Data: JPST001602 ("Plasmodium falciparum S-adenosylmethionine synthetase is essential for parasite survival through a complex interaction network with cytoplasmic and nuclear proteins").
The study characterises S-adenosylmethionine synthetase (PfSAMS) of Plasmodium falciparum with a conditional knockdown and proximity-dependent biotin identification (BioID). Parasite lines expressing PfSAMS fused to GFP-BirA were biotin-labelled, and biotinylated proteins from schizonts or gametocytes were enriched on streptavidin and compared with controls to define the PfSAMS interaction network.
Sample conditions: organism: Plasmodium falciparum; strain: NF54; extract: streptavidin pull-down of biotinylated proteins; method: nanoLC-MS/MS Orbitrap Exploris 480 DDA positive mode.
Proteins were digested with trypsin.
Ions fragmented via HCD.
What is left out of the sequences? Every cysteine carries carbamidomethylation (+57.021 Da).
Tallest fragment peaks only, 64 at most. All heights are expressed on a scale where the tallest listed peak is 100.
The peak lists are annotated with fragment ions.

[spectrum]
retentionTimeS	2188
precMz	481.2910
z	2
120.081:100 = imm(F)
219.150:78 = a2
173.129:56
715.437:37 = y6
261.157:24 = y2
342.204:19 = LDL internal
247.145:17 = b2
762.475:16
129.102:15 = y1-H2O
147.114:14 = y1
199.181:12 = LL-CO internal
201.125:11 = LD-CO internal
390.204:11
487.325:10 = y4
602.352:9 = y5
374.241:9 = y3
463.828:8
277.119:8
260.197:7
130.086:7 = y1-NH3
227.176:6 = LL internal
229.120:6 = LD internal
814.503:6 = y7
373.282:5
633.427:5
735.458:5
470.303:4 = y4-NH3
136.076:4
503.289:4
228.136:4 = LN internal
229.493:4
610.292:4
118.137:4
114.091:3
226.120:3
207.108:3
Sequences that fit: {"FVLDLLNK": "90%", "FVLDIINK": "5%"}
The I/L forms fit the peaks equally well.
Monoisotopic mass: 960.5644 Da; Mass error: +3.1 ppm; Share of listed intensity explained: 72%; Cleavages seen: 7 of 7; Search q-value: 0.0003; Measured neutral mass: 960.567 Da; Order not fixed by the main ion series: none